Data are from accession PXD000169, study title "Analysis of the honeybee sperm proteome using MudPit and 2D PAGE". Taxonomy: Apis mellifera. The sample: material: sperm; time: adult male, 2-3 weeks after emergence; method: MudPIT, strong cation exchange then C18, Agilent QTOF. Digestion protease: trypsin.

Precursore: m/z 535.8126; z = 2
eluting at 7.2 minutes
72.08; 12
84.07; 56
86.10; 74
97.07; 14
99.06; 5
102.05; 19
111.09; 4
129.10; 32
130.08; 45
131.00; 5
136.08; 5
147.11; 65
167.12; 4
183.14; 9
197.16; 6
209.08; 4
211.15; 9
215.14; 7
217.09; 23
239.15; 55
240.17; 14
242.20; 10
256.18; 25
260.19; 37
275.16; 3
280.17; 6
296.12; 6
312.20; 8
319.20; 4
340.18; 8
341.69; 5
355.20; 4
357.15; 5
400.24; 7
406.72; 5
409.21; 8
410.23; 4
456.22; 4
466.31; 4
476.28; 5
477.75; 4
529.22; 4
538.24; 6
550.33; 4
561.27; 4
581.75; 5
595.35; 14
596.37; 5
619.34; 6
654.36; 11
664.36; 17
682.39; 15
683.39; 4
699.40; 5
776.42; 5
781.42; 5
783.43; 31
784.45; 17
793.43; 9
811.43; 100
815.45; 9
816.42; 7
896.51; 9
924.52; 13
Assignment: VRPLESEIK, probability 0.99
Molecular formula: C47H83N13O15
Mass error: -2.3 ppm
Matched intensity: 70%
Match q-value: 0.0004
Precursor neutral mass: 1069.611 Da
Peptide ends: one end was not made by the enzyme
Peak annotations:
72.08; 12 [imm V]
84.07; 56 [?]
86.10; 74 [imm L/I]
97.07; 14 [?]
99.06; 5 [?]
102.05; 19 [imm E]
111.09; 4 [?]
129.10; 32 [y1-H2O]
130.08; 45 [y1-NH3]
131.00; 5 [?]
136.08; 5 [?]
147.11; 65 [y1]
167.12; 4 [?]
183.14; 9 [?]
197.16; 6 [?]
209.08; 4 [?]
211.15; 9 [int(PL)]
215.14; 7 [?]
217.09; 23 [int(ES)]
239.15; 55 [b2-NH3]
240.17; 14 [?]
242.20; 10 [?]
256.18; 25 [b2]
260.19; 37 [y2]
275.16; 3 [?]
280.17; 6 [?]
296.12; 6 [?]
312.20; 8 [?]
319.20; 4 [?]
340.18; 8 [?]
341.69; 5 [b6²⁺]
355.20; 4 [?]
357.15; 5 [?]
400.24; 7 [?]
406.72; 5 [?]
409.21; 8 [?]
410.23; 4 [?]
456.22; 4 [?]
466.31; 4 [b4]
476.28; 5 [y4]
477.75; 4 [y8-NH3²⁺]
529.22; 4 [?]
538.24; 6 [?]
550.33; 4 [?]
561.27; 4 [?]
581.75; 5 [?]
595.35; 14 [b5]
596.37; 5 [?]
619.34; 6 [?]
654.36; 11 [?]
664.36; 17 [b6-H2O]
682.39; 15 [b6]
683.39; 4 [b6 iso1]
699.40; 5 [?]
776.42; 5 [?]
781.42; 5 [?]
783.43; 31 [a7]
784.45; 17 [a7 iso1]
793.43; 9 [b7-H2O]
811.43; 100 [b7]
815.45; 9 [y7]
816.42; 7 [?]
896.51; 9 [a8]
924.52; 13 [b8]